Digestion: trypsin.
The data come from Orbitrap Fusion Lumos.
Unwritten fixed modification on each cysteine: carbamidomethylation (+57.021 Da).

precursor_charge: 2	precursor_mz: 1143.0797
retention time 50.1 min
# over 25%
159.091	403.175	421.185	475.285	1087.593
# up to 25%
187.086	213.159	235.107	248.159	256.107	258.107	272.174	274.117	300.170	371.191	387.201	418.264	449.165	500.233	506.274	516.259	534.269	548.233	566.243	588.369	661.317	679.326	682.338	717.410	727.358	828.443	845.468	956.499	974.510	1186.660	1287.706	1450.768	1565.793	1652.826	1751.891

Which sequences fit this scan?
FSWIVSDYTVLEQELGGITK (prob. 99%)

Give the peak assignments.
ion	m/z
immonium W	159.09
b3-H2O+	403.18
b3+	421.19
y5+	475.29
y10+	1087.59
y6+	588.37
int. WI-CO	272.17
int. SW	274.12
y9+	974.51
y15+	1652.83
y2+	248.16
y12+	1287.71
y7+	717.41
a4+	506.27
y11+	1186.66
y8+	845.47
int. SWI	387.20
b4+	534.27
y4+	418.26
y8-NH3+	828.44
int. WI	300.17
y16+	1751.89
y13+	1450.77
int. LEQ	371.19
int. SW-H2O	256.11
int. EQ	258.11
y14+	1565.79
b2+	235.11
b4-H2O+	516.26
int. LEQE	500.23
int. IV	213.16
y9-H2O+	956.50

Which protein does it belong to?
Peptidase S41, subfamily S41A unassigned peptidases (Fjoh_0093, A5FNT1), residues 100 to 119.

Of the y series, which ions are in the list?
y2, y4, y5, y6, y7, y8, y9, y10, y11, y12, y13, y14, y15 and y16.